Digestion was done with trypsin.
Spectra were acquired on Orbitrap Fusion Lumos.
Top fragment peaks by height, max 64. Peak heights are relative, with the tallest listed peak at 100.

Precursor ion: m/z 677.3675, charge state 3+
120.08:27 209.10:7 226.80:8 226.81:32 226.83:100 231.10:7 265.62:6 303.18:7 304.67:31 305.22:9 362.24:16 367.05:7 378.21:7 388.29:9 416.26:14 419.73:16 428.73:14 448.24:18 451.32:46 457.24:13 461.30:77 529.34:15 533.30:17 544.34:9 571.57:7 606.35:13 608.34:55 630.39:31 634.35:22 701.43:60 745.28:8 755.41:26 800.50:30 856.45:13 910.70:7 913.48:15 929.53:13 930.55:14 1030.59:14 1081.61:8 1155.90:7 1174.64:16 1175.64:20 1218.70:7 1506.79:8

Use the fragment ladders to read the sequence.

For the precursor at m/z 677.3675 in charge state 3+, the neutral mass is 2029.081 Da.

y-ion series, C-terminus onward, starting at 19.018 (water plus a proton):
y2 303.18: +284.16 = a gap (could be Q + R, in either order)
y3 416.26: +113.08 = L/I
y4 529.34: +113.08 = L/I
y5 630.39: +101.05 = T
y6 701.43: +71.04 = A
y7 800.50: +99.07 = V
y8 929.53: +129.03 = E
y9 1030.59: +101.06 = T
y11 1174.64: +144.05 = a gap (could be G + S, in either order)
Last y ion to MH+: 855.45 = unidentified residues

b ladder, read from the N-terminal end, beginning with a proton (1.007):
b1 362.24: +361.23 = G with the terminal +304.21
b2 461.30: +99.06 = V
b3 608.34: +147.04 = M(+15.99)
b4 755.41: +147.07 = F
b5 856.45: +101.04 = T
b6 913.48: +57.03 = G

Given the precursor mass, the b ion at 913.48 and the y ion at 1030.59 break bonds that are 87.03 apart: S

That gives (+304.21)-GVM(+15.99)FTGSTEVATLL<284.16>; these steps do not settle the rest. L is written for L/I.

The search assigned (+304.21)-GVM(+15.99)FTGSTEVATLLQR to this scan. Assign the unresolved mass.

QR weighs 284.160, for the gap of 284.16.
Total: 2029.084 Da calculated, 2029.081 Da from the precursor.

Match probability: 99%
Marked peaks: 461.30 is b2, 701.43 is y6, 608.34 is b3, 630.39 is y5, 800.50 is y7, 120.08 is imm. F, 755.41 is b4, 1175.64 is y11 M+1, 362.24 is b1, 1174.64 is y11, 529.34 is y4, 913.48 is b6, 416.26 is y3, 1030.59 is y9, 929.53 is y8, 856.45 is b5, 305.22 is intact tag, 544.34 is b3-CH4SO, 303.18 is y2, 231.10 is int. TE